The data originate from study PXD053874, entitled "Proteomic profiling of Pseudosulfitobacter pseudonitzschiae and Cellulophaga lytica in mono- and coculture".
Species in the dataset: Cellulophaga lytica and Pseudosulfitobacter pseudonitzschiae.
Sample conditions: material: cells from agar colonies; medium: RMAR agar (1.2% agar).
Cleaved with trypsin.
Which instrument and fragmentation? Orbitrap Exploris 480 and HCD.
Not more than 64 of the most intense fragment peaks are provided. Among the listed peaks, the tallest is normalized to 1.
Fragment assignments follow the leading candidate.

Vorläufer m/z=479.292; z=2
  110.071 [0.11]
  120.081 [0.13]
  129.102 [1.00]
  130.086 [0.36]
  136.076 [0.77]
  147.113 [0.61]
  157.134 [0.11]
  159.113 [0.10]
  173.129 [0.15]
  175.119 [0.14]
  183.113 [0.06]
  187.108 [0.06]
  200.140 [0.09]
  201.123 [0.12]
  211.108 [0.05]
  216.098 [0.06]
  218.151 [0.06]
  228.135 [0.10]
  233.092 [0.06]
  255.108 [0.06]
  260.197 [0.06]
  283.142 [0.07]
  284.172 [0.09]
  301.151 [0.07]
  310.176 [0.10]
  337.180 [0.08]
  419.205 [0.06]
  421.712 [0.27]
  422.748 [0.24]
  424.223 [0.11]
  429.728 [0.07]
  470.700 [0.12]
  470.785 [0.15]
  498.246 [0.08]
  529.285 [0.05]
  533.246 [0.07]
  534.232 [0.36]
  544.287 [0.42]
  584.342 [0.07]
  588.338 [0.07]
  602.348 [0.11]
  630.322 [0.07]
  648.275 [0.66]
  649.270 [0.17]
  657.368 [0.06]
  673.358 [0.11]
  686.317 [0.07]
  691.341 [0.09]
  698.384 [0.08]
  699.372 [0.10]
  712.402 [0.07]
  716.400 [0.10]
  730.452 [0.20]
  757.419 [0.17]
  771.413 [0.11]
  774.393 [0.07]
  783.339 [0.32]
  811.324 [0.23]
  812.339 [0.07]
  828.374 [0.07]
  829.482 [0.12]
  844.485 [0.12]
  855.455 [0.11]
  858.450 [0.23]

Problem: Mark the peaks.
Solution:
- 129.102: y1-H2O
- 130.086: y1-NH3
- 147.113: y1
- 200.140: a2
- 211.108: b2-NH3
- 228.135: b2
- 260.197: y2
- 422.748: y7++
- 470.785: precursor-NH3++
- 584.342: y5-H2O
- 602.348: y5
- 698.384: b6
- 730.452: y6
- 844.485: y7

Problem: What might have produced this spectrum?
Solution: LNKQDVLK
Estimated confidence: firm, 99%
Likely also present: DRFDNYK, 2+, precursor 479.23. Ions: y2 310.176, b3 419.205, y3 424.223, b4 534.232, b5 648.275, y5 686.317